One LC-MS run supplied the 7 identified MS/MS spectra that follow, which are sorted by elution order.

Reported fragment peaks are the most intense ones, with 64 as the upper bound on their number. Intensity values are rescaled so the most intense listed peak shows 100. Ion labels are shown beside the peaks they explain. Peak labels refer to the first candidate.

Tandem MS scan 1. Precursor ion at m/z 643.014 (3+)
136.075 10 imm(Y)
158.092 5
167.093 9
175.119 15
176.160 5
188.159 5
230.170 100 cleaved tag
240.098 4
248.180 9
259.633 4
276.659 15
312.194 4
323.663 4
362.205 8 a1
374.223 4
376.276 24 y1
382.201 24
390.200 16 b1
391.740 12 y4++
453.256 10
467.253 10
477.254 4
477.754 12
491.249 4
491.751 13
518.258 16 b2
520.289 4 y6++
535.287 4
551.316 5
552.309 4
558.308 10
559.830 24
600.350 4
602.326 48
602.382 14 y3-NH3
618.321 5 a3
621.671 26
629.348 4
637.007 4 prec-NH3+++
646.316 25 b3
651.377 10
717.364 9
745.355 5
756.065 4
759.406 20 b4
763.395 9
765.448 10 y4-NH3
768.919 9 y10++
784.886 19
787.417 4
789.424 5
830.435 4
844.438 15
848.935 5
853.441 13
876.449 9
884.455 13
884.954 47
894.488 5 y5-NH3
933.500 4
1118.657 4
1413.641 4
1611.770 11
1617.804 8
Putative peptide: [+229.1629]-C[+57.0215]QQLQQEYSRK[+229.1629] via the M+1 peak
Match confidence: almost certain, 99%

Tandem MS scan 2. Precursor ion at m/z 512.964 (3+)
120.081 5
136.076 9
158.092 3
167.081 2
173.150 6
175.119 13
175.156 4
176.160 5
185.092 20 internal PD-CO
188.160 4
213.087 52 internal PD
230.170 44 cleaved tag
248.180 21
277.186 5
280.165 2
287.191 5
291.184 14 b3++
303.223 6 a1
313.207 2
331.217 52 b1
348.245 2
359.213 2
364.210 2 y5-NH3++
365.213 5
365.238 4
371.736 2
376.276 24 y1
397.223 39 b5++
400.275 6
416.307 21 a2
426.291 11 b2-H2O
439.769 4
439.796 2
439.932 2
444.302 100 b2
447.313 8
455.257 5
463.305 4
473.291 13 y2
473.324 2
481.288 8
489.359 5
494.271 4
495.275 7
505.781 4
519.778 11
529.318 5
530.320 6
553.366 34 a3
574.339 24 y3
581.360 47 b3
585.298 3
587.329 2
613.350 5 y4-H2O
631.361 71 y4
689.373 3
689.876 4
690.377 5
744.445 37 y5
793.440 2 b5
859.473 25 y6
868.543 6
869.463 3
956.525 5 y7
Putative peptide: [+229.1629]-TLHPDLGTD[-18.0106]K[+229.1629]
Match confidence: highly likely, 90%

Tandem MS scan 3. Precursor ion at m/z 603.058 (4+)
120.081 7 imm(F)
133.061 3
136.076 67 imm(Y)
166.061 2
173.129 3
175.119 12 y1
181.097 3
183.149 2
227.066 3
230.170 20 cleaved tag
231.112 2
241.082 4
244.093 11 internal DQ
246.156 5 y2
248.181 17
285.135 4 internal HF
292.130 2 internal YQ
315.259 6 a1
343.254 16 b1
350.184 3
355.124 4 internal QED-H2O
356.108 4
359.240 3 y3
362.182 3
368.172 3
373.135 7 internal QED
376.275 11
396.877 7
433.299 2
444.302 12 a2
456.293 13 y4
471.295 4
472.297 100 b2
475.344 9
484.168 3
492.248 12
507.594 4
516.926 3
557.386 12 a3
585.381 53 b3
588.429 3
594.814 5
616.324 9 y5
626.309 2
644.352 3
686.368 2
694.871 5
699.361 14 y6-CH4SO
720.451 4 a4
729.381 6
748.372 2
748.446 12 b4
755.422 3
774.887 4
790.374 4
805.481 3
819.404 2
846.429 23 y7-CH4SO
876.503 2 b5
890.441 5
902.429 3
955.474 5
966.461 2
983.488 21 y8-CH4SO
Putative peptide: [+229.1629]-LEIYQEDQIHFM[+15.9949]C[+57.0215]PLAR via the M+1 peak
Match confidence: highly likely, 90%

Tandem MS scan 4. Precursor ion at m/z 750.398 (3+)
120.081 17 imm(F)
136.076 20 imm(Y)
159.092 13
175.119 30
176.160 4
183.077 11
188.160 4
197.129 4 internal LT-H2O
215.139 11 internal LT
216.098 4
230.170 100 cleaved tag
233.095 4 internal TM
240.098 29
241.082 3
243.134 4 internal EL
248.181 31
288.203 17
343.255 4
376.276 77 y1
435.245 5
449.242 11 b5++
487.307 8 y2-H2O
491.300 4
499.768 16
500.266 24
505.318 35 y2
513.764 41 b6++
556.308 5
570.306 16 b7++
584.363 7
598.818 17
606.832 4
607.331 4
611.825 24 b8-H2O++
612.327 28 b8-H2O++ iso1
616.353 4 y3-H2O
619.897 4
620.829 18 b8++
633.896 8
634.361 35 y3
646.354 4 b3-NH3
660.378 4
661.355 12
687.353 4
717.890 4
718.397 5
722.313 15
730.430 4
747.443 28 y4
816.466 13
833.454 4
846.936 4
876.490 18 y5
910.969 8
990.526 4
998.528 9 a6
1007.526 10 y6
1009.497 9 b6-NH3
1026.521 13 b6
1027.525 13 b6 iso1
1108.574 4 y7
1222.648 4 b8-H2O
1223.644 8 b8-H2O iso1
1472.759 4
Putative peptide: [+229.1629]-RNYFSELTMELEEK[+229.1629] via the M+2 peak
Match confidence: almost certain, 99%

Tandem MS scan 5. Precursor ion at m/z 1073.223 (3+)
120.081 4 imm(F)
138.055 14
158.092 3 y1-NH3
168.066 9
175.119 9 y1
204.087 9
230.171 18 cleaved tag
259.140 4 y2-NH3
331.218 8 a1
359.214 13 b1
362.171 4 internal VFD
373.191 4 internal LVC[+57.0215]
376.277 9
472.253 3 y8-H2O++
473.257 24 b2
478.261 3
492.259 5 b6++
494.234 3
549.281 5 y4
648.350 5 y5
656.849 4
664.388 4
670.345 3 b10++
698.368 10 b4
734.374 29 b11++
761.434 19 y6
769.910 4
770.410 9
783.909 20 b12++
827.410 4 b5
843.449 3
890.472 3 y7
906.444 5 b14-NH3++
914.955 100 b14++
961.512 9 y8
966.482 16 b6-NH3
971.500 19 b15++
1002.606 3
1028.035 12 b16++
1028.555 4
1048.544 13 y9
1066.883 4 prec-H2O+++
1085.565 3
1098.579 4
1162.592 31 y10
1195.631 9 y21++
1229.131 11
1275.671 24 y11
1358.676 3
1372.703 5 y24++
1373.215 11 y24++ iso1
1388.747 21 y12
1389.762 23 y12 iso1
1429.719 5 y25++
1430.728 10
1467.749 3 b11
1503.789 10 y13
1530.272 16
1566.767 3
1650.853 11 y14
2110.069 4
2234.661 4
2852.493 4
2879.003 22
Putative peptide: [+229.1629]-ENPQERPTSAQVFDILNSAELVC[+57.0215]LTR via the M+1 peak
Match confidence: almost certain, 99%

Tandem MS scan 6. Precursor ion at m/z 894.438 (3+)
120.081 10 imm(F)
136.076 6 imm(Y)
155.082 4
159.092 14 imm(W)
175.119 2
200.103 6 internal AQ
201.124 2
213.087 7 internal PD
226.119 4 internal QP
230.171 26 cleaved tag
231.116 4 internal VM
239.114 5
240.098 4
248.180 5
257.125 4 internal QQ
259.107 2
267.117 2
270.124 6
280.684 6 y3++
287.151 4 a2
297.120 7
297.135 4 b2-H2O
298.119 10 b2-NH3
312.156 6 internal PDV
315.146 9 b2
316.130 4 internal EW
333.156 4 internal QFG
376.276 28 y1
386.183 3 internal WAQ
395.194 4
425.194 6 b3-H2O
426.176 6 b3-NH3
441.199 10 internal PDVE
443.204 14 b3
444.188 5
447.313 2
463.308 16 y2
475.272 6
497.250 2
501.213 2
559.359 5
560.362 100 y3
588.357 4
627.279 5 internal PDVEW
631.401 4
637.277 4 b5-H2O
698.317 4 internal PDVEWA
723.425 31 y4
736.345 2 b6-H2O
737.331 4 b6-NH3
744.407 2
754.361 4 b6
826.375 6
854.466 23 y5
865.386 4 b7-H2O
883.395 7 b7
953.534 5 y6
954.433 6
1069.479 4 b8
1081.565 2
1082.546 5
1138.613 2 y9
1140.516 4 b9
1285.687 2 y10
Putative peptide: QWQPDVEWAQQFGGAVMYPSK[+229.1629]
Match confidence: almost certain, 99%

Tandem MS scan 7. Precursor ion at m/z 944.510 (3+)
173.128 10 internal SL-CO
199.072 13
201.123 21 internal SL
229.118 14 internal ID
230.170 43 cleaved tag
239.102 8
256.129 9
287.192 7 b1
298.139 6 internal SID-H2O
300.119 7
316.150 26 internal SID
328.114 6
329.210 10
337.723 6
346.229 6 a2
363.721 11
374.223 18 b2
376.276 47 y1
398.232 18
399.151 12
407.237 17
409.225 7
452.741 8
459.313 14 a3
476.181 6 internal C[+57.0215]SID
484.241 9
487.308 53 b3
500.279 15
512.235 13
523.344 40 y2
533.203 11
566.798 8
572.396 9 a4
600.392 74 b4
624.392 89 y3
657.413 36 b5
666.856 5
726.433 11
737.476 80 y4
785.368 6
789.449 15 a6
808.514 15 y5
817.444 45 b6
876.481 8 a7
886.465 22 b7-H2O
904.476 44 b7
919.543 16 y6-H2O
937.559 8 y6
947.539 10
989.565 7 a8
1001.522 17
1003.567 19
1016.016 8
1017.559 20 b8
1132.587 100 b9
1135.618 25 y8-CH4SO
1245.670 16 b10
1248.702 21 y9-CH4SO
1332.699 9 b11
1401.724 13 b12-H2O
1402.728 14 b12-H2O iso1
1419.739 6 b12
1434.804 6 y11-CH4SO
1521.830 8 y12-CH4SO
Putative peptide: [+229.1629]-GSLLGC[+57.0215]SIDISSVLDM[+15.9949]EAITFK[+229.1629] via the M+1 peak
Match confidence: highly likely, 90%

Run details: Taxonomy: Homo sapiens. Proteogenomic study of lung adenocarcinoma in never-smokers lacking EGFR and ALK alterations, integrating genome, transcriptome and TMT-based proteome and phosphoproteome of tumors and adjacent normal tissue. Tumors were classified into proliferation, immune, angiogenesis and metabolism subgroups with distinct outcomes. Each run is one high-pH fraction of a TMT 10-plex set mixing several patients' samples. Conditions of this sample: material: lung tissue; clinical group: never-smoker lung adenocarcinoma without EGFR or ALK alteration; extract: tryptic peptides, high-pH reversed-phase fraction, global proteome; fraction: 16. The proteins had been digested by trypsin. The peptide ions were fragmented by HCD; the mass spectrometer was Q Exactive.